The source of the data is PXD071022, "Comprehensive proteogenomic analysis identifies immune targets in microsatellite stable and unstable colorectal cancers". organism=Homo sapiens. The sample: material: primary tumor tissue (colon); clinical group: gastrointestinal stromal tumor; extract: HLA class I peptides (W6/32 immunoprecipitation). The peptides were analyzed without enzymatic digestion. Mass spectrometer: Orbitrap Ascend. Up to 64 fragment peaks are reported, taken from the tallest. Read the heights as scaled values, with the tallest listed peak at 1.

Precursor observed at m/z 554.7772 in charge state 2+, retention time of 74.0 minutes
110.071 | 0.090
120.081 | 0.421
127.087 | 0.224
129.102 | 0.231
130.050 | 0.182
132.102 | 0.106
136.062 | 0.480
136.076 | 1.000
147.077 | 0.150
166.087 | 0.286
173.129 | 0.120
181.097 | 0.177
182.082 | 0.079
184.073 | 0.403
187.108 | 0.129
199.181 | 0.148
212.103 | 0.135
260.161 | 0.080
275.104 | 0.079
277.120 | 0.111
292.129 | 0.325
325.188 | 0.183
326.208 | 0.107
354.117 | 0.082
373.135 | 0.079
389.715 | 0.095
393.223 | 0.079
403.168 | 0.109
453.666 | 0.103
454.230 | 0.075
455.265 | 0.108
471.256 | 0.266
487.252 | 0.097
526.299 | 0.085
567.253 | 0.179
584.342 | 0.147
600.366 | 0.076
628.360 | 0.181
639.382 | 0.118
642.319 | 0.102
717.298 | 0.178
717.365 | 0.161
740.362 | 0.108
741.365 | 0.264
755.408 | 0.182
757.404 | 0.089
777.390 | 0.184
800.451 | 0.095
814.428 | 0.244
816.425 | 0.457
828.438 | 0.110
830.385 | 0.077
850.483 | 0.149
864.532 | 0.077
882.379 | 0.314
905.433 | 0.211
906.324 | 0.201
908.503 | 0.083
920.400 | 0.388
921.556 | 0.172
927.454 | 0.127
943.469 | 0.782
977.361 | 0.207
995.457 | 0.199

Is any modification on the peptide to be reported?
None.

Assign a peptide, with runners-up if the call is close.
- ILDRMQADF (prob. 0.99)

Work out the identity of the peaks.
166.09 → y1
882.38 → y7
995.46 → y8
757.40 → b6
828.44 → b7
943.47 → b8
199.18 → a2
800.45 → a7
120.08 → Imm-F

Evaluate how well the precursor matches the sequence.
Compared with the calculated m/z (554.7764), the error amounts to +1.4 ppm.

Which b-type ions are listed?
b6, b7 and b8.

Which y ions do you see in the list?
y1, y7 and y8.